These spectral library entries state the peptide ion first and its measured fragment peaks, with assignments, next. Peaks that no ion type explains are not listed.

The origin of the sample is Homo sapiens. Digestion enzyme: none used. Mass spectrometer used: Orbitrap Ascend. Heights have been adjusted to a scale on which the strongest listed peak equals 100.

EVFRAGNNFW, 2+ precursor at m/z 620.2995
120.081 <73%>[immonium F]  159.092 <34%>[immonium W]  201.123 <36%>[a2]  205.097 <67%>[y1]  211.109 <7%>[b2-H2O]
229.093 <7%>[NN internal]  229.119 <8%>[b2]  352.166 <8%>[y2]  514.280 <10%>[b4-H2O]  532.286 <9%>[b4]
585.317 <9%>[b5-H2O]  603.324 <8%>[b5]  611.788 <11%>[precursor-NH3 2+]  756.372 <13%>[b7-H2O]  774.386 <13%>[b7]
860.435 <11%>[a8]  870.420 <22%>[b8-H2O]  871.411 <16%>[b8-NH3]  888.433 <100%>[b8]  1011.473 <29%>[y8]
1017.485 <43%>[b9-H2O]  1035.512 <94%>[b9]
Assignment confidence: confident, 99%

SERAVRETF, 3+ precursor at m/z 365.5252
120.081 <70%>[immonium F]  166.086 <12%>[y1]  189.087 <6%>[a2]  217.083 <4%>[b2]  373.181 <6%>[b3]
430.735 <3%>[y7-H2O 2+]  444.219 <3%>[b4]  552.276 <6%>[y4]  682.365 <4%>[b6-NH3]  699.391 <24%>[b6]
800.437 <34%>[a7]  828.432 <27%>[b7]  878.482 <12%>[y7]  901.485 <100%>[a8]  911.466 <22%>[b8-H2O]
929.480 <34%>[b8]  989.515 <16%>[y8-H2O]  1007.528 <26%>[y8]
Assignment confidence: confident, 99%

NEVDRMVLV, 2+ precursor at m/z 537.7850
118.086 <8%>[y1]  216.098 <13%>[a2]  226.082 <11%>[b2-H2O]  231.171 <25%>[y2]  244.093 <11%>[b2]
343.162 <4%>[b3]  373.171 <3%>[b6 2+]  422.703 <4%>[b7 2+]  597.260 <3%>[b5-NH3]  614.291 <10%>[b5]
617.381 <6%>[y5]  717.339 <4%>[a6]  728.304 <6%>[b6-NH3]  732.410 <38%>[y6]  745.330 <28%>[b6]
816.402 <24%>[a7]  827.373 <7%>[b7-NH3]  831.477 <76%>[y7]  844.399 <100%>[b7]  940.453 <9%>[b8-NH3]
957.481 <41%>[b8]  960.518 <5%>[y8]
Assignment confidence: confident, 99%

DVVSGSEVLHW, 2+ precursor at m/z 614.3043
110.071 <3%>[immonium H]  187.108 <92%>[a2]  205.097 <2%>[y1]  215.103 <26%>[b2]  217.082 <1%>[SE internal]
251.151 <4%>[LH internal]  314.171 <9%>[b3]  324.145 <2%>[y2-H2O]  342.156 <27%>[y2]  350.220 <1%>[VLH internal]
361.135 <1%>[SGSE internal]  401.203 <2%>[b4]  448.717 <1%>[y8-H2O 2+]  455.241 <8%>[y3]  479.262 <1%>[EVLH internal]
507.257 <3%>[y9 2+]  554.309 <4%>[y4]  605.300 <1%>[precursor-H2O 2+]  770.381 <8%>[y6]  827.405 <37%>[y7]
896.424 <9%>[y8-H2O]  914.437 <100%>[y8]  995.496 <9%>[y9-H2O]  1013.506 <43%>[y9]
Assignment confidence: confident, 99%